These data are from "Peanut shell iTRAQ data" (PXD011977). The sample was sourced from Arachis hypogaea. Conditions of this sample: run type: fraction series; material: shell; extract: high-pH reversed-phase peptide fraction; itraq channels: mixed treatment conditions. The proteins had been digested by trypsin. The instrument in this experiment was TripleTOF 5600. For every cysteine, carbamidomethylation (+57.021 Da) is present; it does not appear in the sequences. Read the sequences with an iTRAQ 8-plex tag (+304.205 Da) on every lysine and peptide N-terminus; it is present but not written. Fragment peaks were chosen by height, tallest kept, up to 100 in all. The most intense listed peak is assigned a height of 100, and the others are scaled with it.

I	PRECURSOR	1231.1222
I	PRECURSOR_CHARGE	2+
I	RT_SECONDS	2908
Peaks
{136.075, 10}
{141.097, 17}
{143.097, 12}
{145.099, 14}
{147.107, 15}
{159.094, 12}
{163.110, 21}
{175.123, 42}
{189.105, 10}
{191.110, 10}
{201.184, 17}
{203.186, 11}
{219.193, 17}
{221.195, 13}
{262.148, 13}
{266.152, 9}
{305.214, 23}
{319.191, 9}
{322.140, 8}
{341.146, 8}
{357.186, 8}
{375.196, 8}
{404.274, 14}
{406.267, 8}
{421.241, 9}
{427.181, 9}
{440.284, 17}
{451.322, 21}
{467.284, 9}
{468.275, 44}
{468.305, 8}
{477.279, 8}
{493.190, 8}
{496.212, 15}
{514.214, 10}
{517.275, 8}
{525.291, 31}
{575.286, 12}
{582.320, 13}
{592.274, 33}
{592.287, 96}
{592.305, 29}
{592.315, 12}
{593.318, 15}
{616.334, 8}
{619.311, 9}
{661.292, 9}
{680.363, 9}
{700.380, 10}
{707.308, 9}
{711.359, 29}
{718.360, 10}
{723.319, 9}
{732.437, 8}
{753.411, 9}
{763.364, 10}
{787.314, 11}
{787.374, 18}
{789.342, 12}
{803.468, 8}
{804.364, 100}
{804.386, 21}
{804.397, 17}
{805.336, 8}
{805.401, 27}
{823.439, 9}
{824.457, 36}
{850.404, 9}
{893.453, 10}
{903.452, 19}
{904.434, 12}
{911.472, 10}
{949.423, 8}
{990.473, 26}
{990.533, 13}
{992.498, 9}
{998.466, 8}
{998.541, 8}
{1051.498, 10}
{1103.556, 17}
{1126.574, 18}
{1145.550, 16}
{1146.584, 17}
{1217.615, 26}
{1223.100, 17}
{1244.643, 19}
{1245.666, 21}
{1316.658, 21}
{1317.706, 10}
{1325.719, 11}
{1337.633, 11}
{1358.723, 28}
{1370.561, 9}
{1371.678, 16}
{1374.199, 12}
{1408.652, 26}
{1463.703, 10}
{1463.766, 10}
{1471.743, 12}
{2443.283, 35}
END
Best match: YGGELSSFVNLSVPDGSSWR
Conf.: near certain
Could also be: n/a
Mods: only the fixed ones
Elemental formula: C103[13C]7H165N28[15N]O35
Calculated monoisotopic mass: 2460.2228 Da
Mass error: +2.9 ppm
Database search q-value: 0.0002
Measured neutral mass: 2460.230 Da
Explained peaks:
592.287  y5
707.308  y6
804.364  y7
990.473  y9
1103.556  y10
1217.615  y11
1316.658  y12
1463.703  y13
468.275  b1
525.291  b2
582.320  b3
711.359  b4
824.457  b5
911.472  b6
1244.643  b9
893.453  b6-H2O
440.284  a1
322.140  int SSF
136.075  Y immonium
159.094  W immonium
305.214  intact tag